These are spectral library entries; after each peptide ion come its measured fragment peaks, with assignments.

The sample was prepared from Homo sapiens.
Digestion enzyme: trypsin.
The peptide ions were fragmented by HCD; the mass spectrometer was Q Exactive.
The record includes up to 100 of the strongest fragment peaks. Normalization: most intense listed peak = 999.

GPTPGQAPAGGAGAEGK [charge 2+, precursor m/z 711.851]
BEGIN PEAKS
125.104  45,
125.168  44,
127.086  172 (a2),
129.102  59 (y1-18),
136.603  39,
155.081  242 (b2),
169.096  47 (internal-AP),
172.109  69,
175.119  51,
186.825  72,
186.892  73,
187.009  61,
187.256  59,
204.135  98 (y2),
235.081  93,
236.564  70,
237.346  62,
238.118  144 (b3-18),
252.108  101,
256.128  137 (b3),
283.140  480 (internal-PGQ),
308.688  60,
309.072  74,
310.683  61,
333.178  59 (y3),
354.177  425 (internal-PGQA),
392.026  70,
407.705  156 (y10^2),
421.071  72,
422.092  82,
446.247  79,
557.534  72,
584.291  577 (y14^2),
589.294  97 (y7),
607.080  72,
611.283  107,
625.814  81 (y15-18^2),
646.316  121 (y8),
717.357  103 (y9),
814.406  999 (y10),
885.443  335 (y11),
947.367  108,
1070.528  154 (y13),
1167.585  328 (y14),
1368.420  84
END PEAKS
Confidence in the match: secure, 99%

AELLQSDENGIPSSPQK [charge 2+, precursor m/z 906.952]
BEGIN PEAKS
125.169  21,
129.102  166 (y1-18),
130.086  20 (y1-17),
149.229  22,
151.397  23,
151.621  21,
151.670  24,
151.709  20,
166.977  20,
169.134  29,
173.092  71 (a2),
174.160  97,
179.160  21,
186.884  26,
187.260  29,
187.329  30,
199.180  69 (internal-LL-28),
201.087  342 (b2),
225.122  31,
226.118  97 (internal-PQ),
227.176  38 (internal-LL),
228.099  26,
237.019  36,
242.149  55 (internal-LQ),
258.146  29 (y2-17),
300.139  39,
309.073  36,
310.176  32,
314.171  453 (b3),
323.844  32,
354.211  41,
355.196  33 (y3-17),
372.224  342 (y3),
399.256  29,
420.618  30,
421.057  44,
421.462  37,
427.255  91 (b4),
459.257  122 (y4),
497.239  48 (internal-PSSPQ),
533.245  46,
546.287  43 (y5),
559.260  35,
606.316  39,
607.024  36,
607.761  38,
614.207  50,
625.328  97,
634.325  44,
643.341  999 (y6),
707.873  58,
726.300  42,
813.444  50 (y8),
839.447  45,
871.447  55,
927.449  57,
946.615  47,
981.529  294,
1056.519  56,
1171.552  55 (y11),
1258.591  235 (y12),
1369.624  61 (y13-17),
1386.651  92 (y13),
1413.739  64,
1684.075  75,
1711.797  48
END PEAKS
Confidence in the match: secure, 99%

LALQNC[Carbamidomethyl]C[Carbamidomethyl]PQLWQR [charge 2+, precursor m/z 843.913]
BEGIN PEAKS
127.503  16,
131.118  119,
133.042  21 (imm C(cam)),
140.166  18,
140.176  31,
151.676  16,
151.716  14,
157.133  160 (a2),
158.091  14 (y1-17),
175.118  190 (y1),
183.113  23,
185.128  417 (b2),
189.857  16,
225.099  17,
225.122  45,
226.081  25,
226.119  53 (internal-PQ),
236.356  17,
237.123  29,
242.150  261 (internal-LQ),
243.108  82 (internal-QN),
253.190  52,
275.080  55 (internal-NC[Carbamidomethyl]),
277.316  18,
286.152  42 (y2-17),
295.104  17,
298.212  114 (b3),
299.170  34,
303.178  318 (y2),
309.293  25,
313.186  72 (internal-ALQ),
315.239  75,
321.068  34 (internal-C[Carbamidomethyl]C[Carbamidomethyl]),
339.163  29,
339.201  50 (internal-PQL),
341.182  29,
346.112  24,
356.193  69 (internal-LQN),
386.111  80,
386.153  35,
403.143  44,
410.204  55,
414.230  39 (y6^2),
426.271  44 (b4),
427.228  31 (internal-ALQN),
435.110  24 (internal-NC[Carbamidomethyl]C[Carbamidomethyl]),
445.091  24,
455.132  46,
473.297  24,
489.256  460 (y3),
495.293  24,
516.230  35,
523.288  39 (b5-17),
533.750  21,
540.314  72 (b5),
546.142  26,
592.307  44,
602.339  233 (y4),
605.504  36,
606.237  23,
606.952  22,
613.350  21,
659.236  23,
678.291  27,
686.306  165,
700.344  37 (b6),
713.378  30 (y5-17),
730.398  77 (y5),
734.336  45,
769.844  30,
810.426  78 (y6-17),
827.450  999 (y6),
827.608  30,
947.200  32,
948.563  28,
987.479  500 (y7),
1130.494  32 (y8-17),
1147.512  504 (y8),
1244.527  101 (y9-17),
1261.554  838 (y9),
1372.591  111 (y10-17),
1389.617  242 (y10),
1479.123  29,
1502.692  48 (y11),
1682.388  36,
1684.206  41
END PEAKS
Confidence in the match: secure, 99%

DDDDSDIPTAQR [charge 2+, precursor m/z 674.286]
BEGIN PEAKS
120.080  38,
125.018  12,
125.321  17,
129.102  19,
136.075  15,
147.113  14,
151.297  13,
158.092  17 (y1-17),
171.601  14,
175.118  93 (y1),
185.056  109,
203.066  110 (a2),
231.061  232 (b2),
236.925  19,
237.016  16,
265.815  17,
286.151  27 (y2-17),
300.084  33,
303.178  39 (y2),
309.599  18,
318.092  45 (a3),
328.077  36 (b3-18),
346.088  127 (b3),
346.130  20,
374.215  22 (y3),
397.099  24,
415.110  63,
420.685  21,
421.302  21,
425.092  24,
433.120  77 (a4),
443.105  23 (b4-18),
461.114  82 (b4),
471.931  20,
475.262  33 (y4),
512.127  32,
530.132  45 (b5-18),
548.147  61 (b5),
554.300  32 (y5-18),
555.291  69 (y5-17),
572.314  999 (y5),
572.405  41,
605.765  22,
605.987  22,
606.108  29,
645.161  69 (b6-18),
663.174  51 (b6),
685.398  221 (y6),
686.393  33,
758.577  22,
800.424  112 (y7),
887.450  100 (y8),
946.299  33,
1002.501  34,
1055.699  27
END PEAKS
Confidence in the match: secure, 99%